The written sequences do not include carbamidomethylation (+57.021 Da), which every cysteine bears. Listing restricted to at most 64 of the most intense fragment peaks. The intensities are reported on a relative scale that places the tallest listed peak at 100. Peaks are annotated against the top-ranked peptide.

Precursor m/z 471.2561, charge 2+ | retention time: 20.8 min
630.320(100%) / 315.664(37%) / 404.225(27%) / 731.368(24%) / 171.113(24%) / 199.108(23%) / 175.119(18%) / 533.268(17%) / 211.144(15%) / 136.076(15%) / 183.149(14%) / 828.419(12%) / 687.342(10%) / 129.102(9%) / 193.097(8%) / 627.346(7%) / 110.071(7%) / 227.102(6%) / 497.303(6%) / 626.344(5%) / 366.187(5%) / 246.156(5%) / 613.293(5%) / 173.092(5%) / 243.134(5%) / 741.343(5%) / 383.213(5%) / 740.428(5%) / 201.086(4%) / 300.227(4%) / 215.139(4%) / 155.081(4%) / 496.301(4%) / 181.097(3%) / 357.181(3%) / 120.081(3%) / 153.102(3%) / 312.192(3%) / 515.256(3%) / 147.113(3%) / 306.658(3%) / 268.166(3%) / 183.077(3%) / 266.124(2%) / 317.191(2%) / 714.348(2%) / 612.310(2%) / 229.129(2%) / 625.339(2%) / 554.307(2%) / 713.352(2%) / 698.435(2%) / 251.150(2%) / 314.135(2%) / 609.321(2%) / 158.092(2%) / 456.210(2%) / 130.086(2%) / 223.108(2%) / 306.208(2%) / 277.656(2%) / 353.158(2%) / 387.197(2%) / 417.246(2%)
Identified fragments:
* 175.119 = y1 +R
* 246.156 = y2 +A
* 317.191 = y3 +A
* 404.225 = y4 +S
* 533.268 = y5 +E
* 630.320 = y6 +P
* 315.664 = y6^2
* 731.368 = y7 +T
* 366.187 = y7^2
* 828.419 = y8 +P
* 211.144 = b2 +LP
* 312.192 = b3 +T
* 158.092 = y1-NH3
* 229.129 = y2-NH3
* 387.197 = y4-NH3
* 515.256 = y5-H2O
* 612.310 = y6-H2O
* 613.293 = y6-NH3
* 306.658 = y6-H2O^2
* 713.352 = y7-H2O
* 714.348 = y7-NH3
* 357.181 = y7-H2O^2
* 183.149 = a2
* 171.113 = int(PT-CO)
* 181.097 = int(PT-H2O)
* 199.108 = int(PT)
* 227.102 = int(PE)
* 314.135 = int(PES)
* 456.210 = int(PESAA)
Possible identities:
1. LPTPESAAR	0.99
Modified residues: none | Calculated mass: 940.4978 Da | Mass error: -0.2 ppm | Cleavages seen: 8 of 8 | Precursor neutral mass: 940.498 Da | Residues the ladder does not order: none

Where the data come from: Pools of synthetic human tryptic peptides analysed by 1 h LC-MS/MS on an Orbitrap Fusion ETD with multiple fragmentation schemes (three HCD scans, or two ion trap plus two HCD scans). Conditions of this sample: run type: standard. Fragmentation was done with HCD. Material: synthetic peptides.